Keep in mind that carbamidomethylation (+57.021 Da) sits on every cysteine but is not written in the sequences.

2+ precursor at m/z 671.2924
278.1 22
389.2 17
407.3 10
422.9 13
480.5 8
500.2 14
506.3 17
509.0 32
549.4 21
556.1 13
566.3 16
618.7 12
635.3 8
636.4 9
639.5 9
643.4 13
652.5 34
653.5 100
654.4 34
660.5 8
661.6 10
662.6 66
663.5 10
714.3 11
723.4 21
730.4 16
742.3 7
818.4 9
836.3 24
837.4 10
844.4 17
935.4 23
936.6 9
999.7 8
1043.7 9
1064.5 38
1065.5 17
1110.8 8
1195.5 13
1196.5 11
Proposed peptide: [Ammonia-loss]-QVDGDNSHVEMK
Estimated confidence: 0.99
Runners-up: none
Modifications: ammonia loss on the N-terminus
Monoisotopic mass: 1340.5667 Da
Share of listed intensity explained: 55%
From protein: Transferrin receptor protein 1 (Tfrc, Q62351)
Precursor neutral mass: 1340.570 Da
Stretches of unproven order: Q1-V2
Fragment matches:
662.6,parent-H2O²⁺
1064.5,b10
509.0,y9²⁺
836.3,b8
935.4,b9
278.1,y2
1065.5,b10 13C
389.2,y3-H2O
506.3,y4
844.4,y7
566.3,y10²⁺
730.4,y6
1195.5,b11
422.9,y7²⁺
643.4,y5
1196.5,b11 13C
837.4,b8 13C
407.3,y3
936.6,b9 13C
818.4,b8-H2O
999.7,y9-NH3
480.5,y8²⁺

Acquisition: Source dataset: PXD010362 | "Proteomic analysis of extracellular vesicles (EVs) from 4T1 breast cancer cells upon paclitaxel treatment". In terms of species, the sample is from Mus musculus. The sample: strain: 4T1; material: extracellular vesicles; treatment: vehicle (cremophor); time: 72 h; medium: EV-depleted medium with 5% FBS. Instrument for these spectra: LTQ Orbitrap Elite. Fragments were measured at unit resolution, so match them within 0.5 m/z.